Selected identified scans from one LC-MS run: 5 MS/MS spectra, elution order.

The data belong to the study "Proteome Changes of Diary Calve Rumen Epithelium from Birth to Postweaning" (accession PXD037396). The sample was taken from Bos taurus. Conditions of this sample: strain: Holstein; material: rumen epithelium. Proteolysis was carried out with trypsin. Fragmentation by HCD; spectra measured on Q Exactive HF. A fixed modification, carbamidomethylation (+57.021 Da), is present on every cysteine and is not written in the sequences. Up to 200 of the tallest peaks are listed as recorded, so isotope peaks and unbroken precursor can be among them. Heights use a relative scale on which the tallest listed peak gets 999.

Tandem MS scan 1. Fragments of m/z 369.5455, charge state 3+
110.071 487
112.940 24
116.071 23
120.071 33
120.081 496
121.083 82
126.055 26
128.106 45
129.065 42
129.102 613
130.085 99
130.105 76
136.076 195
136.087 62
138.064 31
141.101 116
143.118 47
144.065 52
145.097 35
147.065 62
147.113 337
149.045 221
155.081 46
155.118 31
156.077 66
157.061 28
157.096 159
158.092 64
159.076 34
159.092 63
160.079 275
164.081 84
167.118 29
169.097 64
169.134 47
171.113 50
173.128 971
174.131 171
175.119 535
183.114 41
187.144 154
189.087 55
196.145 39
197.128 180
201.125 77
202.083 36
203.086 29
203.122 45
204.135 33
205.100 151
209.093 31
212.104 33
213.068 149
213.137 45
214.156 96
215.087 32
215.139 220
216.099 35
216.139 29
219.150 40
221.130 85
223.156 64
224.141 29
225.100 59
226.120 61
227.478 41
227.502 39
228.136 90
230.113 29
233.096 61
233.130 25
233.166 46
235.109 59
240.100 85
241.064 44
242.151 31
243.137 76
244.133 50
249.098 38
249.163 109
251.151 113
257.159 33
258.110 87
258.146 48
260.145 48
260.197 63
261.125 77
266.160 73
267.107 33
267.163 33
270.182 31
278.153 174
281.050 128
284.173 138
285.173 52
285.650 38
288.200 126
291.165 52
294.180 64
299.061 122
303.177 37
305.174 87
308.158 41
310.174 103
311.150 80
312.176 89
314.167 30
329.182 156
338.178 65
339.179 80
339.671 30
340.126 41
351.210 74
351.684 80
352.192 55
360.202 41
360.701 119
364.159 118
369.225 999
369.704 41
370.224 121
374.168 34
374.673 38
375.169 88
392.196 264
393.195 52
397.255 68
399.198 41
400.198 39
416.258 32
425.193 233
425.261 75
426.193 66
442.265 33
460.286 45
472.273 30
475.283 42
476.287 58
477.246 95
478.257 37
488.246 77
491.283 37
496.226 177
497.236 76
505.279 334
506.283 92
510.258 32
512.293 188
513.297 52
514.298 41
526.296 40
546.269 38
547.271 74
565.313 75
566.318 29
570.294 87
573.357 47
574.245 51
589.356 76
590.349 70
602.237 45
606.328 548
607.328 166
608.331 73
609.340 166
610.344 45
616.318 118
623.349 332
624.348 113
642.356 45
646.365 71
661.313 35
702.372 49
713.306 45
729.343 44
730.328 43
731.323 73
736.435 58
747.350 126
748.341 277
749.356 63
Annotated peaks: 147.113 y(1); 260.197 y(2); 397.255 y(3); 526.296 y(4); 623.349 y(5); 312.176 y(5)++; 736.435 y(6); 243.137 b(2); 129.102 y(1)-H2O; 130.085 y(1)-NH3; 606.328 y(5)-NH3; 303.177 y(5)-H2O++; 360.202 y(6)-NH3++; 215.139 a(2); 110.071 Imm-H; 130.105 y(1)-H2O iso1; 607.328 y(5)-NH3 iso1; 608.331 y(5)-NH3 iso2; 624.348 y(5) iso1
Assignment: LEQLPEHIK [very strong]
Calculated monoisotopic mass: 1105.6132 Da
Neutral mass: 1105.615 Da

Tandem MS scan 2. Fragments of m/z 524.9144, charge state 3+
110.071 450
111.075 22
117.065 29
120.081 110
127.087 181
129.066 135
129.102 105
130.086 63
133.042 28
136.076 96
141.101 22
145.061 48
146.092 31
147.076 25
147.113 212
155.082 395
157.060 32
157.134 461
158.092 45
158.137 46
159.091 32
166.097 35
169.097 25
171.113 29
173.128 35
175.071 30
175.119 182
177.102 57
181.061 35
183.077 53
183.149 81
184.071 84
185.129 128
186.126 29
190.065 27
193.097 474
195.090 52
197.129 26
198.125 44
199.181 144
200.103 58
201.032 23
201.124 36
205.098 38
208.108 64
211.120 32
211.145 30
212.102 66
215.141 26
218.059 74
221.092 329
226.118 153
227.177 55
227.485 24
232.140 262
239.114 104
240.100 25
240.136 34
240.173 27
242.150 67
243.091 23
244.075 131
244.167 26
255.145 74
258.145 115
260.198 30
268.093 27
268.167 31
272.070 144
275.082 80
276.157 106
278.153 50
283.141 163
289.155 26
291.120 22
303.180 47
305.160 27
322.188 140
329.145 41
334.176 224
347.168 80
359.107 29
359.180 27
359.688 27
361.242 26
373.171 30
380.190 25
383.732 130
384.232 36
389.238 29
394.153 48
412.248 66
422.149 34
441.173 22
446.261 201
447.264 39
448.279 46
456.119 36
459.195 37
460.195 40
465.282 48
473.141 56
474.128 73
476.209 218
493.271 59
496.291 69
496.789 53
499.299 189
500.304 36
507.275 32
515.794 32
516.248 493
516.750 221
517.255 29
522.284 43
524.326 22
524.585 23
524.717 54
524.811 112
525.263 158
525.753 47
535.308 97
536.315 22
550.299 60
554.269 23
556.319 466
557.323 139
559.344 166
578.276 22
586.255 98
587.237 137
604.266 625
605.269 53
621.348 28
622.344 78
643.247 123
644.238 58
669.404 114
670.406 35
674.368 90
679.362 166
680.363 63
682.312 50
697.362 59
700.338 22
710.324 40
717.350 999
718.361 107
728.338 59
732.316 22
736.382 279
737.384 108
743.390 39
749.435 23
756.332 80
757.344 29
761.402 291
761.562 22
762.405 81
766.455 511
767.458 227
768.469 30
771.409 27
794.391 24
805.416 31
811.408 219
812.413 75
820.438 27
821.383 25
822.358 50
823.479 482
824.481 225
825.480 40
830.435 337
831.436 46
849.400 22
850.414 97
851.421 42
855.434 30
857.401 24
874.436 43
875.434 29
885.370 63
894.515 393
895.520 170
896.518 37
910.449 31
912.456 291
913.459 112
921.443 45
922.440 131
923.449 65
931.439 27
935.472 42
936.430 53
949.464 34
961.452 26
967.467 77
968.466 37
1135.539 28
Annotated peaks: 147.113 y(1); 260.198 y(2); 361.242 y(3); 448.279 y(4); 535.308 y(5); 622.344 y(6); 679.362 y(7); 736.382 y(8); 910.449 y(10); 967.467 y(11); 185.129 b(2); 242.150 b(3); 129.102 y(1)-H2O; 130.086 y(1)-NH3; 359.688 y(8)-H2O++; 949.464 y(11)-H2O; 732.316 b(8)-H2O; 157.134 a(2); 120.081 Imm-F; 133.042 Imm-C(cam); 158.137 a(2) iso1; 536.315 y(5) iso1; 680.363 y(7) iso1; 737.384 y(8) iso1; 968.466 y(11) iso1
Assignment: AIGCGFGSSGGSSSTIK [strong]
Calculated monoisotopic mass: 1571.7250 Da
Neutral mass: 1571.721 Da

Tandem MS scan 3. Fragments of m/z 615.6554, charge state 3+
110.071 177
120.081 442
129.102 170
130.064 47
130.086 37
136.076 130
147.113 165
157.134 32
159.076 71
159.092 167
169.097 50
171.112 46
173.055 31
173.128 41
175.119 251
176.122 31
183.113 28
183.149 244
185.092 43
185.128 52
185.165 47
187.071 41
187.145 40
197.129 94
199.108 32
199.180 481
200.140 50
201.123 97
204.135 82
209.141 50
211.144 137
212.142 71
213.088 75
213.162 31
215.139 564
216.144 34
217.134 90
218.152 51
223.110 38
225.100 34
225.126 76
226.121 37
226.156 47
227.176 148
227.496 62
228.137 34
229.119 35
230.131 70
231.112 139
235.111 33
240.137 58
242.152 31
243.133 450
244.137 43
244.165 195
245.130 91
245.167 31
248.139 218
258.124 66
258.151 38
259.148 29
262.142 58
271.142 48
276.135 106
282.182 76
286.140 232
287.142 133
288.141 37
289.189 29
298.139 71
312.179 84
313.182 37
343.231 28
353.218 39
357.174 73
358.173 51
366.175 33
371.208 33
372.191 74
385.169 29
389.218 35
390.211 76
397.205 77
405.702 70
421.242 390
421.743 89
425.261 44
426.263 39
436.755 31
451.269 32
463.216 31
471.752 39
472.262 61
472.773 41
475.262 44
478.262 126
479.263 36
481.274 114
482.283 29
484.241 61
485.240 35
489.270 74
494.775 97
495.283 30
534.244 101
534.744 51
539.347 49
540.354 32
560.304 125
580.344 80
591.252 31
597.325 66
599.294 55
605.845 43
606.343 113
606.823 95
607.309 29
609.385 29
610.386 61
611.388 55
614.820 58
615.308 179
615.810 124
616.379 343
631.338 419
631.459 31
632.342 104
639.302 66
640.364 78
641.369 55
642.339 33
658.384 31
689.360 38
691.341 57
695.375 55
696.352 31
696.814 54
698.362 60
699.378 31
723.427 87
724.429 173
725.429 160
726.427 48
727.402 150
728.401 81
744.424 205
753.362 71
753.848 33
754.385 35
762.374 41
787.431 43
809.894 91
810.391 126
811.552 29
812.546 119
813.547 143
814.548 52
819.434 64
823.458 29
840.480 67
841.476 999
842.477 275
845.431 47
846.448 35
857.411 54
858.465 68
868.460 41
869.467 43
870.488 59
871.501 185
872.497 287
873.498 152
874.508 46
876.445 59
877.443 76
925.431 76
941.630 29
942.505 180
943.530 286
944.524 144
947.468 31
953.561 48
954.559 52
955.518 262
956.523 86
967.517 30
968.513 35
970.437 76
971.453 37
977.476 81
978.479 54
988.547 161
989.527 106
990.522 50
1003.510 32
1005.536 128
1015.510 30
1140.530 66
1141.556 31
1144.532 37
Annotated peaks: 147.113 y(1); 218.152 y(2); 289.189 y(3); 475.262 y(4); 691.341 y(6); 762.374 y(7); 977.476 y(9); 1140.530 y(10); 639.302 y(11)++; 696.814 y(12)++; 753.362 y(13)++; 809.894 y(14)++; 227.176 b(2); 353.218 b(6)++; 955.518 b(8); 478.262 b(8)++; 129.102 y(1)-H2O; 130.086 y(1)-NH3; 200.140 y(2)-H2O; 201.123 y(2)-NH3; 199.180 a(2); 110.071 Imm-H; 136.076 Imm-Y; 159.092 Imm-W; 810.391 y(14)++ iso1; 956.523 b(8) iso1; 978.479 y(9) iso1
Assignment: LIILDHYSQASEWAAK [very strong]
Calculated monoisotopic mass: 1843.9468 Da
Neutral mass: 1843.944 Da
Likely also present: ELFPIAAQVDK (2+, m/z 615.84): 243.133 b(2); 262.142 y(2); 489.270 y(4); 560.304 y(5); 631.338 y(6); 744.424 y(7); 841.476 y(8); 988.547 y(9)

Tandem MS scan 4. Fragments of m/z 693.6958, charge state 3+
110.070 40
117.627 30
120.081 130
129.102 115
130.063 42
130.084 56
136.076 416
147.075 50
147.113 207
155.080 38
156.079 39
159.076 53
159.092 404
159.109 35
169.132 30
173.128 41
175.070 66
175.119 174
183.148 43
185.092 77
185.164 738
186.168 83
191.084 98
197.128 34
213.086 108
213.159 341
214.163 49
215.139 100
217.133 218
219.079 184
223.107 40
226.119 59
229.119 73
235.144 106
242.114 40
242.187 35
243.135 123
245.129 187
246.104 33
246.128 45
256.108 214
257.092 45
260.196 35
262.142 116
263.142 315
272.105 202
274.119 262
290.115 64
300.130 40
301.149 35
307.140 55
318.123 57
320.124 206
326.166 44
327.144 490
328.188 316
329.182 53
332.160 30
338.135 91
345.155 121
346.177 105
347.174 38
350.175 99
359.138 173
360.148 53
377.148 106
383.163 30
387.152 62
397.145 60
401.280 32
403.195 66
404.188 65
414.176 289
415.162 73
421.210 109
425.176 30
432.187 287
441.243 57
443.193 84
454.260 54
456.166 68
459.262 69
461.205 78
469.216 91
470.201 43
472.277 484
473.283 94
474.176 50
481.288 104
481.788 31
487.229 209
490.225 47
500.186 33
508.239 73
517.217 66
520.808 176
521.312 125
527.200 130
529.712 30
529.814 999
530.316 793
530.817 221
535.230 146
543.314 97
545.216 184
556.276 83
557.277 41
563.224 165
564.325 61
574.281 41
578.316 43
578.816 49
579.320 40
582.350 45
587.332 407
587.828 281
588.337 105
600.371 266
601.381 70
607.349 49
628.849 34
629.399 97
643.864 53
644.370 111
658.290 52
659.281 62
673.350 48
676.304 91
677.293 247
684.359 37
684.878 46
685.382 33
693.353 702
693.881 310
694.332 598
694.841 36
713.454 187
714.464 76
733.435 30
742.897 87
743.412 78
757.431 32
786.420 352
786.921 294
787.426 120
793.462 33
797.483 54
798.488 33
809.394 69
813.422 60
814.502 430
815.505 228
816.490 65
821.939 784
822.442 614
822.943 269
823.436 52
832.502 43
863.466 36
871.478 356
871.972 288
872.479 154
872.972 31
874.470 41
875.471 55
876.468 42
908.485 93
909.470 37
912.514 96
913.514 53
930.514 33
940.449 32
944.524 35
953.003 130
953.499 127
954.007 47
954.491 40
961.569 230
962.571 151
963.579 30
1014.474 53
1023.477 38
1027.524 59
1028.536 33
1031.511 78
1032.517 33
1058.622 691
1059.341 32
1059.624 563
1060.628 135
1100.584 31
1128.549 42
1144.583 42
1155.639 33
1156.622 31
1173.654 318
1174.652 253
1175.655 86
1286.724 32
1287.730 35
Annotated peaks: 175.119 y(1); 401.280 y(3); 629.399 y(5); 564.325 y(9)++; 628.849 y(10)++; 742.897 y(12)++; 786.420 y(13)++; 821.939 y(14)++; 871.478 y(15)++; 953.003 y(16)++; 175.070 b(2); 338.135 b(3); 508.239 b(5); 684.359 y(11)-H2O++; 813.422 y(14)-NH3++; 320.124 b(3)-H2O; 490.225 b(5)-H2O; 147.075 a(2); 136.076 Imm-Y; 786.921 y(13)++ iso1; 787.426 y(13)++ iso2; 822.442 y(14)++ iso1; 822.943 y(14)++ iso2; 953.499 y(16)++ iso1; 954.007 y(16)++ iso2
Assignment: SSYVASVEENRIDVEILR [strong]
Calculated monoisotopic mass: 2078.0644 Da
Neutral mass: 2078.066 Da

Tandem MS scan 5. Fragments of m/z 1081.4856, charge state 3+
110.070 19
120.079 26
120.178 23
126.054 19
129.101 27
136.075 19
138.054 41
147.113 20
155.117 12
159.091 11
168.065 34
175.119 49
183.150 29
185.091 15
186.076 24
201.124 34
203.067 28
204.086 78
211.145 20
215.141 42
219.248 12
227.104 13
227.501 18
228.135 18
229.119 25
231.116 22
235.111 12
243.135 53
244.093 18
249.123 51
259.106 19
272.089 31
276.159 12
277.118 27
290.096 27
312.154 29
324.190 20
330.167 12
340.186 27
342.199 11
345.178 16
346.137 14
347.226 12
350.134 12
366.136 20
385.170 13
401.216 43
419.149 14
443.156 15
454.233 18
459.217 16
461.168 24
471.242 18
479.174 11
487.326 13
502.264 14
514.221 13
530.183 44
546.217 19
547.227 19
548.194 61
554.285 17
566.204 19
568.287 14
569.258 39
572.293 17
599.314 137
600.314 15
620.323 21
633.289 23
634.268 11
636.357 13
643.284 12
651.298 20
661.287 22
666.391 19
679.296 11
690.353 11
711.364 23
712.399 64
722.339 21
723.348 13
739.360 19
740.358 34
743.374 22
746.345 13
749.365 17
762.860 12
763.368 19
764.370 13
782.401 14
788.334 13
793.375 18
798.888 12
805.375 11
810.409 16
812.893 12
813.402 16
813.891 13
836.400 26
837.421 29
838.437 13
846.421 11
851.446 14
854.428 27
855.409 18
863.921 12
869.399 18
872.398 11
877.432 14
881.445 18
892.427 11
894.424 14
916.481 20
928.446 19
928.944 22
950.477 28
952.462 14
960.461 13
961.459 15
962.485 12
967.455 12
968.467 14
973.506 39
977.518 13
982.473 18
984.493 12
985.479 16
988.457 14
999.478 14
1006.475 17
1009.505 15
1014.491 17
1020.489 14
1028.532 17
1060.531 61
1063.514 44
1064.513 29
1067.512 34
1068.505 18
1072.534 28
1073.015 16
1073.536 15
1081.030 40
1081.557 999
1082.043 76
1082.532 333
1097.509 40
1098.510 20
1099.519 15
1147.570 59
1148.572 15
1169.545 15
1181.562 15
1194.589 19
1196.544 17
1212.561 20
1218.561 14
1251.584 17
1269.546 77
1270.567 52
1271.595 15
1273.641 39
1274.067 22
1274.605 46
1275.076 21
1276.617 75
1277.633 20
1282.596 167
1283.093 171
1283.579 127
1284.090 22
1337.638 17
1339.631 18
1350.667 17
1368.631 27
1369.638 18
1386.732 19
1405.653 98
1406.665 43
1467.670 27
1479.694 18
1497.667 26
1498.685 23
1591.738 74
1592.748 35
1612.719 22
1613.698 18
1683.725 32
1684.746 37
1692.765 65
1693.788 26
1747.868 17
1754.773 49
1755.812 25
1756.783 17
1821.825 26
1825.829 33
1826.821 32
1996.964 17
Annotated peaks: 147.113 y(1); 276.159 y(2); 620.323 y(5); 749.365 y(6); 836.400 y(7); 1097.509 y(9); 1212.561 y(10); 1269.546 y(11); 1368.631 y(12); 1497.667 y(13); 1612.719 y(14); 1683.725 y(15); 1754.773 y(16); 1825.829 y(17); 1282.596 y(24)++; 277.118 b(2); 479.174 b(4); 566.204 b(5); 679.296 b(6); 129.101 y(1)-H2O; 1274.067 y(24)-NH3++; 259.106 b(2)-H2O; 346.137 b(3)-H2O; 461.168 b(4)-H2O; 548.194 b(5)-H2O; 661.287 b(6)-H2O; 249.123 a(2); 651.298 a(6); 272.089 int. SDS-H2O; 290.096 int. SDS; 340.186 int. PLE; 345.178 int. ESK; 350.134 int. FSD; 454.233 int. PLEN; 569.258 int. PLEND; 120.079 Imm-F; 1098.510 y(9) iso1; 1099.519 y(9) iso2; 1283.093 y(24)++ iso1; 1369.638 y(12) iso1; 1826.821 y(17) iso1
Assignment: EFSDSIPLENDGLAAADEVGDFNSESKEEK [very strong]
Calculated monoisotopic mass: 3241.4423 Da
Neutral mass: 3241.435 Da